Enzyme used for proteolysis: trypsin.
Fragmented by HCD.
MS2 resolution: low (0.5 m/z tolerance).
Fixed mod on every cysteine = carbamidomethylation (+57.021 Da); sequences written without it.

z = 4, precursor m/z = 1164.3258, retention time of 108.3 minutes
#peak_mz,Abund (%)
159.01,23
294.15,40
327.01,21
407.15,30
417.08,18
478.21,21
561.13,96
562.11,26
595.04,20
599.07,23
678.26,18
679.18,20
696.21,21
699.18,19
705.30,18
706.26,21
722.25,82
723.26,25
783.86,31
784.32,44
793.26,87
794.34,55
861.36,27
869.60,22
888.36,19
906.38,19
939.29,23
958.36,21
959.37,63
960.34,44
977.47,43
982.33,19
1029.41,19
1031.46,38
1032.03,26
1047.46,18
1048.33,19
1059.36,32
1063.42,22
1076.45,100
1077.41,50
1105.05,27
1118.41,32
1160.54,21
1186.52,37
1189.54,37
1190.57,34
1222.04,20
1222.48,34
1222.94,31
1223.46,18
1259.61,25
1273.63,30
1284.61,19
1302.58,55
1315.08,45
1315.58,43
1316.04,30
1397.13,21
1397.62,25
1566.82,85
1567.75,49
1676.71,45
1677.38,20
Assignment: APFTNFDPSVLLPSCTDYWAYFGSLTHPPLHESVTWIIFK - 0.99
Monoisotopic mass: 4653.2719 Da | Bonds covered: 19 of 39 | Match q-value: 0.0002 | Measured neutral mass: 4653.274 Da | Order not shown by the fragments: A1-T4, N5-F6, P8-S9, P13-D17, G23-H27, P28-L30, H31-S33, V34-T35, W36-I37, F39-K40
Fragment matches: 159.01: imm W, 294.15: y2, 407.15: y3, 417.08: b4, 678.26: b6, 706.26: y5, 783.86: y13^2, 793.26: b7, 794.34: b7 iso1, 906.38: y7, 959.37: b9-H2O or y16^2, 977.47: b9, 1031.46: y18^2, 1076.45: b10, 1077.41: b10 iso1, 1105.05: y19^2, 1118.41: y28^3, 1186.52: y20^2, 1189.54: b11, 1190.57: b11 iso1, 1222.48: y21^2, 1259.61: y10, 1284.61: b12-H2O, 1302.58: b12, 1315.08: y22^2, 1397.13: y23^2, 1566.82: y13, 1567.75: y13 iso1, 1676.71: y28^2